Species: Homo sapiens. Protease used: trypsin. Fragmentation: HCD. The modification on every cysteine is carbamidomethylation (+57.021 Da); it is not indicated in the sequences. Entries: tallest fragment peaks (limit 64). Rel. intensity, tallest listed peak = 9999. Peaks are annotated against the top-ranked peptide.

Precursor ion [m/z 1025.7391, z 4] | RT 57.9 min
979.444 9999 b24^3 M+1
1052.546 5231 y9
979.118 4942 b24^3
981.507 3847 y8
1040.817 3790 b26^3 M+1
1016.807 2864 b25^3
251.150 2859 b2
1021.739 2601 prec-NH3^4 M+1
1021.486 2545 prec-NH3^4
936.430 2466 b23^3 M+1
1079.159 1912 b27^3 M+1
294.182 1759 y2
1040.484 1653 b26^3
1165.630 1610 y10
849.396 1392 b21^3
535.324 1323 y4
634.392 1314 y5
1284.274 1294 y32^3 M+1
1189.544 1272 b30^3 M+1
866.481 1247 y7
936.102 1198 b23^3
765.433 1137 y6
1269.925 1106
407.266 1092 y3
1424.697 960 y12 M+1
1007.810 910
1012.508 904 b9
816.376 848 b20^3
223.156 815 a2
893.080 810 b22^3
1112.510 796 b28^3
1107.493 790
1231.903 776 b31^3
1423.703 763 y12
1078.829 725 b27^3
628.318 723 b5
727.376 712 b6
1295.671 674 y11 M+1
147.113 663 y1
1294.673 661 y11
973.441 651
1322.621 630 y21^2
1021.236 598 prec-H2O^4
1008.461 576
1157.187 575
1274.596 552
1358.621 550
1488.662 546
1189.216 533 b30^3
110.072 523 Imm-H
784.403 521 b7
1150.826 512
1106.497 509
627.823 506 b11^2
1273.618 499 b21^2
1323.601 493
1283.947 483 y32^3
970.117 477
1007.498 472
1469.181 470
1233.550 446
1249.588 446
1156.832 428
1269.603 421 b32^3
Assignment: HLTEFVGLDIEMAFNYHYHEVMEEIADTMVQIFK
Confidence: near certain, 99%
Molecular formula: C187H275N43O55S3
Mass error: +1.6 ppm
Matched intensity: 88%
Backbone bonds with an ion: 21 of 33
Residues whose order the peaks leave open: H1-L2, T3-F5, L8-D9, I10-E11, M12-A13, F14-E20